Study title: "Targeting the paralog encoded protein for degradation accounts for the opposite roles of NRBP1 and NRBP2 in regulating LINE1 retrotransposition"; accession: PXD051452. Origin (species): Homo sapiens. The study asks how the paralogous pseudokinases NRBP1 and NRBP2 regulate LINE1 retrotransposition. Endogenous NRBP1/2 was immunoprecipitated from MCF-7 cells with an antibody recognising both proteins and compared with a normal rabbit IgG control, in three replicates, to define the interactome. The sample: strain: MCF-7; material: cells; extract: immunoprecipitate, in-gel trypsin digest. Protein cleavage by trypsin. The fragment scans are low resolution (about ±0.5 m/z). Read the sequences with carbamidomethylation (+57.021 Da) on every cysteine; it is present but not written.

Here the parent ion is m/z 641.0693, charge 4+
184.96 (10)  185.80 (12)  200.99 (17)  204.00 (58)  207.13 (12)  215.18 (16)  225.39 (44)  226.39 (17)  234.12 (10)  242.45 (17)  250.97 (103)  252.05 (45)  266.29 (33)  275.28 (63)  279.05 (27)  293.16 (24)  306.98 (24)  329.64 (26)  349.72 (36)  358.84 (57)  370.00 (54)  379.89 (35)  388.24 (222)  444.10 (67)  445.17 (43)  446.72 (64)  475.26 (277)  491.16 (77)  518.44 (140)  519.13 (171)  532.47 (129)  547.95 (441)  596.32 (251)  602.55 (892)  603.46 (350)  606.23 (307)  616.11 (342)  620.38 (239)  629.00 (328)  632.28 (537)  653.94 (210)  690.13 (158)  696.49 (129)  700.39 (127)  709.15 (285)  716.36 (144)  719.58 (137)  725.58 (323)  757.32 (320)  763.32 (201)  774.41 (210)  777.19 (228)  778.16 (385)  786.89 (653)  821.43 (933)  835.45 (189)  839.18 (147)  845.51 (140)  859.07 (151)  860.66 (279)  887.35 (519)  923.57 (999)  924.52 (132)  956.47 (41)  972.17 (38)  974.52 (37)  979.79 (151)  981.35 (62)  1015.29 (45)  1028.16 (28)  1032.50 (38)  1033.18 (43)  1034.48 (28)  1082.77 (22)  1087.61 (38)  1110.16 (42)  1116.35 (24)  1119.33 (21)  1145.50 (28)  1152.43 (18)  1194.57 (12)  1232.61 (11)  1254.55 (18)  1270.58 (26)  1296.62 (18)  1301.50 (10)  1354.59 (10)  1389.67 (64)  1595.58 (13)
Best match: SRAEAE[Methyl]SM[Oxidation]YQIKYEELQSLAGK (0.75) or SRAE[Methyl]AESM[Oxidation]YQIKYEELQSLAGK (0.15) or another sequence or form (0.10)
Protein: Keratin, type II cytoskeletal 8 (KRT8, P05787)
Position in protein: 274-295
Organism: Homo sapiens
Observed mass: 2560.248 Da
Fragment annotation, taking the likeliest candidate: y2 at 204.00; y3 at 275.28; y4 at 388.24; y5 at 475.26; y7 at 716.36; y7++ at 358.84; y8 at 845.51; y9 at 974.52; y12++ at 690.13; y14++ at 835.45; y15+++ at 606.23; b4 at 444.10; b6++ at 329.64; b8++ at 446.72; b11 at 1296.62; b14++ at 859.07; b15++ at 923.57; b15+++ at 616.11; b16++ at 979.79; b16+++ at 653.94; b17+++ at 696.49; b18++ at 1087.61; b18+++ at 725.58; b19+++ at 763.32; b20+++ at 786.89; y9-H2O at 956.47